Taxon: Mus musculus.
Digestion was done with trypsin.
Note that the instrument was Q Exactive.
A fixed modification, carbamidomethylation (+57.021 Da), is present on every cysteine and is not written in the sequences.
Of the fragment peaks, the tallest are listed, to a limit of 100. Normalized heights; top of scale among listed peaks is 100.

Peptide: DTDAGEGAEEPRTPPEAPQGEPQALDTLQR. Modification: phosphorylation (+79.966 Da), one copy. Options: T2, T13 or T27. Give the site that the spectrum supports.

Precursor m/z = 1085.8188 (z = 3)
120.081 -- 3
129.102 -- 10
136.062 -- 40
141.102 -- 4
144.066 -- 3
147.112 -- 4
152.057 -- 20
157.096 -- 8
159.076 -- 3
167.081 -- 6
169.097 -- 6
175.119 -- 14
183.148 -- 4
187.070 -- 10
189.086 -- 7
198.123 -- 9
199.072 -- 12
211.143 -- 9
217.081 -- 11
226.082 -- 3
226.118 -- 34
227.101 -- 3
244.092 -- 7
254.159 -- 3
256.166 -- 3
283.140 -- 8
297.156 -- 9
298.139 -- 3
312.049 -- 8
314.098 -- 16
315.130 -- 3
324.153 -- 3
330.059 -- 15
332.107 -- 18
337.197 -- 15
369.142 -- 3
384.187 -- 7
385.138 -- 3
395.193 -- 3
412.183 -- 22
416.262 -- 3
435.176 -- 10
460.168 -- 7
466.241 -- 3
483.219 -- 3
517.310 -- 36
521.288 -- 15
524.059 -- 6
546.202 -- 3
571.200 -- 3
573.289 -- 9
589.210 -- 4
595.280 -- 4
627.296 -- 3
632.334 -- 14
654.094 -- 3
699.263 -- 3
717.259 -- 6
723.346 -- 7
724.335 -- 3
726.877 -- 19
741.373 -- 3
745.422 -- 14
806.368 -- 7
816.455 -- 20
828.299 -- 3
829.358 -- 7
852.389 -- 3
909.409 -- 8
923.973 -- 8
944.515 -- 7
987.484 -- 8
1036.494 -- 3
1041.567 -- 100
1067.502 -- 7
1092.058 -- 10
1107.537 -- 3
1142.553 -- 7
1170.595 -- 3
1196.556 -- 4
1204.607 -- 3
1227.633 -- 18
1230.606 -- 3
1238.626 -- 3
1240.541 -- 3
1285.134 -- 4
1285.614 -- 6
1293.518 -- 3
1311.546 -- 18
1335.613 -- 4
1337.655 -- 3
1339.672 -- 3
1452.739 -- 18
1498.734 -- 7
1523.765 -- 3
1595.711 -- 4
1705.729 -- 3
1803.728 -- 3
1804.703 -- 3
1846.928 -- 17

The ion evidence from b2 at 217.081, b3 at 332.107 and b5 at 460.168 matches a modified T13 and not a modification on T2. y4 at 517.310, y7 at 816.455 and y9 at 1041.567 can be explained by T13 but not by T27. Site assignment: T13 (DTDAGEGAEEPRT[Phospho]PPEAPQGEPQALDTLQR).

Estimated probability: 99%
Annotated peaks:
175.119,y1
416.262,y3
517.310,y4
632.334,y5
745.422,y6
816.455,y7
944.515,y8
1041.567,y9
521.288,y9++
1170.595,y10
1227.633,y11
1452.739,y13
726.877,y13++
1523.765,y14
1846.928,y17
923.973,y17++
217.081,b2
332.107,b3
460.168,b5
589.210,b6
717.259,b8
1803.728,b17
1092.058,y20-H3PO4++
1196.556,y21-H2O++
1285.134,y24-H3PO4++
199.072,b2-H2O
314.098,b3-H2O
385.138,b4-H2O
571.200,b6-H2O
699.263,b8-H2O
828.299,b9-H2O
1311.546,b13-H3PO4
1705.729,b17-H3PO4
189.086,a2
141.102,AP-CO internal
159.076,DA-CO internal
169.097,AP internal
187.070,DA internal
198.123,PQ-CO internal
226.118,PQ internal
227.101,EP internal
244.092,DAG internal
254.159,PR internal
283.140,PQG internal
297.156,APQ internal
298.139,PEA internal
315.130,QGE internal
324.153,PPE internal
395.193,PPEA internal
412.183,PQGE internal
435.176,PRT[Phospho] internal